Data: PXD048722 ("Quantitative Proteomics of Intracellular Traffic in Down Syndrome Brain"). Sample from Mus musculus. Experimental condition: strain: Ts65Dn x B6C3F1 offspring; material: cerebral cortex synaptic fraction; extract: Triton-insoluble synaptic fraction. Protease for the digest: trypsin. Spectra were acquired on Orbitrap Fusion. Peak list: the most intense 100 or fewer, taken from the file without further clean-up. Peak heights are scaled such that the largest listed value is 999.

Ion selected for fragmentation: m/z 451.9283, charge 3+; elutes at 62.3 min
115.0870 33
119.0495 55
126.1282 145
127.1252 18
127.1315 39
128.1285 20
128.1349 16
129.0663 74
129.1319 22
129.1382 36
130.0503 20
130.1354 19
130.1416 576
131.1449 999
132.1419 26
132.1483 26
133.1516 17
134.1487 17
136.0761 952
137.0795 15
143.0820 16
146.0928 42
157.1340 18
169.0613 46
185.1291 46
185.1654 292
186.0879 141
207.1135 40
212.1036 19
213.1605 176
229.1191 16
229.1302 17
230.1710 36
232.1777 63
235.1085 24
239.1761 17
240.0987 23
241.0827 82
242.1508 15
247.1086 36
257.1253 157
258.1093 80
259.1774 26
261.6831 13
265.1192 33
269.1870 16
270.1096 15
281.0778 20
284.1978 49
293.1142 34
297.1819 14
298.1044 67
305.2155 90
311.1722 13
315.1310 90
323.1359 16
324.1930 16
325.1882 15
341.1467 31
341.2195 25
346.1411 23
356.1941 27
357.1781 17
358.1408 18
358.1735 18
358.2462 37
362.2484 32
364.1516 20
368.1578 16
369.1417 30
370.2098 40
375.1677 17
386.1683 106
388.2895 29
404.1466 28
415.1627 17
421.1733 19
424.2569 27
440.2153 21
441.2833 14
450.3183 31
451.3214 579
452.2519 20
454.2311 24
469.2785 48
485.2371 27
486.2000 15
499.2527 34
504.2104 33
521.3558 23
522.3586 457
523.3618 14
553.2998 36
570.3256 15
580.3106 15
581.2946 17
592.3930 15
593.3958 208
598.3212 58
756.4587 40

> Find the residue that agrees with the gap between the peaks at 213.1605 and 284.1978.
A gap of 71.0373 fits alanine (A), residue mass 71.0371.

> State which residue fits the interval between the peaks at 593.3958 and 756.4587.
Subtraction gives 163.0629, which matches the residue mass of tyrosine (Y) (163.0633).

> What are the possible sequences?
VLAGQEYAAK[+304.2071]
Reliability: 0.99

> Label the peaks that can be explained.
int. AA-CO	115.0870
tag reporter	126.1282
tag reporter	127.1252
tag reporter	127.1315
tag reporter	128.1285
tag reporter	128.1349
int. AG	129.0663
tag reporter	129.1319
tag reporter	129.1382
tag reporter	130.1354
tag reporter	130.1416
tag reporter	131.1449
tag reporter	132.1419
tag reporter	132.1483
tag reporter	133.1516
tag reporter	134.1487
immonium Y	136.0761
immonium Y iso1	137.0795
int. AA	143.0820
int. LA-CO	157.1340
int. LA	185.1291
a2	185.1654
int. GQ	186.0879
int. YA-CO	207.1135
b2	213.1605
int. YA	235.1085
int. QE-H2O	240.0987
int. LAG	242.1508
int. AGQ	257.1253
int. QE	258.1093
y2++	261.6831
int. EY-CO	265.1192
b3	284.1978
int. EY	293.1142
whole tag	305.2155
int. GQE	315.1310
b4	341.2195
int. EYA-H2O	346.1411
int. EYA	364.1516
int. LAGQ	370.2098
int. AGQE	386.1683
int. QEY	421.1733
a5	441.2833
b5	469.2785
y2	522.3586
y2 iso1	523.3618
a6	570.3256
b6-H2O	580.3106
b6-NH3	581.2946
y3	593.3958
b6	598.3212
y4	756.4587